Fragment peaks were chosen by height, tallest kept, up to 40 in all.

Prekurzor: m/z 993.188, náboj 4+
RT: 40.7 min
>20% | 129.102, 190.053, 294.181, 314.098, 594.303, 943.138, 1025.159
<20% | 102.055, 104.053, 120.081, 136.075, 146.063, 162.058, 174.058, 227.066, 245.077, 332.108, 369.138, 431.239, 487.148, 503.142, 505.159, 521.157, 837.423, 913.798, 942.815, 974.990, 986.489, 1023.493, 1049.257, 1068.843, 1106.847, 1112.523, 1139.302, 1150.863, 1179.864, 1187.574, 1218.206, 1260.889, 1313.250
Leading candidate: (ac)-MEDSMDMDM(ox)SPLRPQNYLFGC(cam)ELKADKDYHFK (outside chance, 35%) or (ac)-MEDSMDM(ox)DMSPLRPQNYLFGC(cam)ELKADKDYHFK (outside chance, 35%) or (ac)-MEDSM(ox)DMDMSPLRPQNYLFGC(cam)ELKADKDYHFK (outside chance, 10%) or (ac)-M(ox)EDSMDMDMSPLRPQNYLFGC(cam)ELKADKDYHFK (outside chance, 5%)
The fragments leave the site open.
From protein: Nucleophosmin (NPM1, P06748)
Protein positions: 1-32
Organism: Homo sapiens
Fragment assignments, assuming the first:
102.055,E immonium
104.053,M immonium
120.081,F immonium
129.102,y_1-H2O
136.075,Y immonium
146.063,a_1
174.058,b_1
294.181,y_2
314.098,int(EDS-H2O)
332.108,int(EDS)
431.239,y_3
487.148,b_4-H2O
505.159,b_4
594.303,y_4
837.423,y_6
913.798,y_22^3
1023.493,y_8

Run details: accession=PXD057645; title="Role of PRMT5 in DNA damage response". This one is from Homo sapiens. Proteins were cut into peptides with trypsin. Mass spectrometer Orbitrap Exploris 240, fragmentation HCD.